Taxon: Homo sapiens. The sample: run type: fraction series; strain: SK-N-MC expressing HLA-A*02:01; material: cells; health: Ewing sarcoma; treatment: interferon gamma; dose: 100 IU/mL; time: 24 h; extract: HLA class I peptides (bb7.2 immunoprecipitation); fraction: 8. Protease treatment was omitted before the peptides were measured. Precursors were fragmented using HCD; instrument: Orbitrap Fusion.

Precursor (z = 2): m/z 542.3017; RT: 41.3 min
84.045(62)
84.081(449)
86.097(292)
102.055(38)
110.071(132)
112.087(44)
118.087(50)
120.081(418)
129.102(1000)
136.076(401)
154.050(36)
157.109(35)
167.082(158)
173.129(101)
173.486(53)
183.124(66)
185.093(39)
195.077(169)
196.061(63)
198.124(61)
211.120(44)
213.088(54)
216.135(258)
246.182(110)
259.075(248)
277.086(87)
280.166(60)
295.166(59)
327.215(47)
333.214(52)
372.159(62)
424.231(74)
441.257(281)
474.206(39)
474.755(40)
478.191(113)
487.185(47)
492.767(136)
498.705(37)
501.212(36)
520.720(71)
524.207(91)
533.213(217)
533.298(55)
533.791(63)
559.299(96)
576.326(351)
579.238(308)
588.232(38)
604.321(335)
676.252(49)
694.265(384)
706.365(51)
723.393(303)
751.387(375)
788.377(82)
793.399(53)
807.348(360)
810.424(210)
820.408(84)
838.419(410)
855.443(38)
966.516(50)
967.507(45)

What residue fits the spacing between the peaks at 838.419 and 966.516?
The gap amounts to 128.097; the matching residue is lysine (K) at residue mass 128.095.

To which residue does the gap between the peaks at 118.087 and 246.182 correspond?
The interval measures 128.095 and matches lysine (K), residue mass 128.095.

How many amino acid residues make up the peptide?
Its length is 9 residues.

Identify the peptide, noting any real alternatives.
{"RAVNYFSKV": "almost certain"}

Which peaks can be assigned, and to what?
imm K-17 84.081, imm R-17 112.087, y1 118.087, imm F 120.081, imm Y 136.076, b2-17 211.120, y2 246.182, b3 327.215, y3 333.214, b4-17 424.231, b4 441.257, b8-18^2 474.755, p-18^2 533.298, p-17^2 533.791, a5 576.326, b5 604.321, a6 723.393, b6 751.387, a7 810.424, b7-18 820.408, b7 838.419, b8 966.516

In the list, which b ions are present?
b3, b4, b5, b6, b7 and b8.

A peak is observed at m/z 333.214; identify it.
m/z 333.214: y3, the last 3 residues (SKV), charge 1+.